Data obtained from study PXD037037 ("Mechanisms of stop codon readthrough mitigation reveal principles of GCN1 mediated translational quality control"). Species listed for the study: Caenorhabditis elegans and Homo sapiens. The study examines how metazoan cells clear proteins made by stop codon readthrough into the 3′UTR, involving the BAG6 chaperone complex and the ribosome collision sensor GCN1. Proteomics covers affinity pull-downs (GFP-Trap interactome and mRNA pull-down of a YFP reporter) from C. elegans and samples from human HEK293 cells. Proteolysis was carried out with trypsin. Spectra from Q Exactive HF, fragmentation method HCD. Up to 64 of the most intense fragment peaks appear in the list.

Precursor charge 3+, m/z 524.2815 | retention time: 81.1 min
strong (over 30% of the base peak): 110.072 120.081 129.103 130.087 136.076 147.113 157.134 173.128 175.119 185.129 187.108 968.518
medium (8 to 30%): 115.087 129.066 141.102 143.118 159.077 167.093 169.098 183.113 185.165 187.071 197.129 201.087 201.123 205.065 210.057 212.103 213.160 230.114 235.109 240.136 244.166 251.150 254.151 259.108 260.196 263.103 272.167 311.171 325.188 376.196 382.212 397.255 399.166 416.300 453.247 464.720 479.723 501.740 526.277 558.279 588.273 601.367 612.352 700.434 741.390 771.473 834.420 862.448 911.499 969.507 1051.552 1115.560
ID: LAASIM[Oxidation]GGLENTHIK
ID confidence: 0.99
Modifications: oxidation on M6
Calculated mass: 1569.8185 Da
Matched intensity: 42%
Bond coverage: 9 of 14
Species: Caenorhabditis elegans
Neutral mass: 1569.823 Da
Identified fragments: imm. H 110.072, y1-H2O 129.103, y1-NH3 130.087, y1 147.113, a2 157.134, b2 185.129, int AAS-H2O 212.103, int AAS 230.114, y2 260.196, b4-H2O 325.188, y3 397.255, y10-CH4SO(2+) 526.277, y10(2+) 558.279, y5 612.352, y6 741.390, y8 911.499, y9 968.518, y10-CH4SO 1051.552, y10 1115.560